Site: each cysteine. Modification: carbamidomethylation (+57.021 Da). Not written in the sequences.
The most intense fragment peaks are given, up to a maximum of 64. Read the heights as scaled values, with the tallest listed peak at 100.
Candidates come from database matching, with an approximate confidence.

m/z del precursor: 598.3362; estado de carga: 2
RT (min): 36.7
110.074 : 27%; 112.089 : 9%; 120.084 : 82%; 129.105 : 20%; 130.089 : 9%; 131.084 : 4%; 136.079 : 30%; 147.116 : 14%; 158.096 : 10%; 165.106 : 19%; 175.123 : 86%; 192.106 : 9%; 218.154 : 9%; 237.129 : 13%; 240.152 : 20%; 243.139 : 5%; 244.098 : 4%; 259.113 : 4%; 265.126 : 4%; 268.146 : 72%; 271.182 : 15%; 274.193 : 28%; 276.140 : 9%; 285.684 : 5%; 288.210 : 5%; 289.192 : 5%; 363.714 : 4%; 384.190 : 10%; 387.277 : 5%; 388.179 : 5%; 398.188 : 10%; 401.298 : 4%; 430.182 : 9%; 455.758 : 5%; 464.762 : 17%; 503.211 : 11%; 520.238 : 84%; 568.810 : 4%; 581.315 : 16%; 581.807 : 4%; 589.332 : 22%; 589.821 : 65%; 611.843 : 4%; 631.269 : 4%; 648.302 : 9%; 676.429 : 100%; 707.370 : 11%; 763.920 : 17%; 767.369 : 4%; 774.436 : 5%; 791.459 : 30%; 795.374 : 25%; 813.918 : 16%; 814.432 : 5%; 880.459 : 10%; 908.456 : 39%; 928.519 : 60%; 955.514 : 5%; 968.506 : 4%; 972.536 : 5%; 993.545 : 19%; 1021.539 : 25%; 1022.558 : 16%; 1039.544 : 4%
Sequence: [Carbamyl]-MILFKMLTR (long shot, 35%) or KVREYTMLR (long shot, 15%)
Neutral mass: 1194.658 Da
Peak identities, assuming the first: 120.08 is Imm-F | 589.33 is precursor-H2O++ | 589.82 is precursor-NH3++ | 1021.54 is b8

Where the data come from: Species of origin: Homo sapiens. Enzymatic digestion was performed using trypsin. Dissociation method: HCD.